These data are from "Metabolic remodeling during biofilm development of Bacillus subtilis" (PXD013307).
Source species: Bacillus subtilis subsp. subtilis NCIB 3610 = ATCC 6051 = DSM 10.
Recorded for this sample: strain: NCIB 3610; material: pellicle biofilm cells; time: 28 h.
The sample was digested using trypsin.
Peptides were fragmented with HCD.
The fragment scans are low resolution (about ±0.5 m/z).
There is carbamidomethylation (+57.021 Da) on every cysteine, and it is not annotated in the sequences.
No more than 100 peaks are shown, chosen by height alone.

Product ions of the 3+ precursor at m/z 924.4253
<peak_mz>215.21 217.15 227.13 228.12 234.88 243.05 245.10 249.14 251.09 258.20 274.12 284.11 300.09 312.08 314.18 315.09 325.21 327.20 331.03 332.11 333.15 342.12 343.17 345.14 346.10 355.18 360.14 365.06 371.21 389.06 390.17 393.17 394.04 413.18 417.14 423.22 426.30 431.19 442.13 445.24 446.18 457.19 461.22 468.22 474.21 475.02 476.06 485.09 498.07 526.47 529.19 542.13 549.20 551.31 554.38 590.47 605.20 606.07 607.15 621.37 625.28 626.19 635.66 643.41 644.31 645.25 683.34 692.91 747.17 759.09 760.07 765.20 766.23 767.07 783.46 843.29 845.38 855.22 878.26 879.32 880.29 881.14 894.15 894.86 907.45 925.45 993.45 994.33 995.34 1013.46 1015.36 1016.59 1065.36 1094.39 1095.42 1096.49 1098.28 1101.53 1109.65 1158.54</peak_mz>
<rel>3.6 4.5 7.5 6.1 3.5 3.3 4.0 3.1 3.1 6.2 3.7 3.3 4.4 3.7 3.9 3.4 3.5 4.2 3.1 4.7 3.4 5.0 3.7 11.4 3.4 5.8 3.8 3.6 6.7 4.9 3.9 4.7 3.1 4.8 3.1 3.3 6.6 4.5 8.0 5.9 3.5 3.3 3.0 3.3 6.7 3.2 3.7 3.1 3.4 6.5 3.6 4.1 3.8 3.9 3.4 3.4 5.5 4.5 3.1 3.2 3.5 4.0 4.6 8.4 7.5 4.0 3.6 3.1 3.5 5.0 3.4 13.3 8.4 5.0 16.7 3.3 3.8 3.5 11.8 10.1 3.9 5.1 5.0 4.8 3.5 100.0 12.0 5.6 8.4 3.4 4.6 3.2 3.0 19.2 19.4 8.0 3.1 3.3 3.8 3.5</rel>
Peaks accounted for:
y3: 345.14
y4: 474.21
y5: 605.20
y6: 765.20
y7: 878.26
y8: 993.45
y9: 1094.39
b4: 445.24
b5: 542.13
b6: 643.41
b8: 855.22
b10: 1013.46
b6-18: 625.28
b10-18 or b19-18(2+): 995.34
y6+i: 766.23
y8+i: 994.33
ID: LPSFPTPDGTSADDYLTDICMEGLR, 99%
Formula: C119H183N29O43S2; Intensity explained: 22%; Bond coverage: 12 of 24; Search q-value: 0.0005; Protein: DNA polymerase III subunit alpha (dnaE, O34623); Position in protein: 268-292; Organism: Bacillus subtilis; Neutral mass: 2770.254 Da; Stretches of unproven order: L1-F4, P7-D8, G9-T10, S11-L16, G23-R25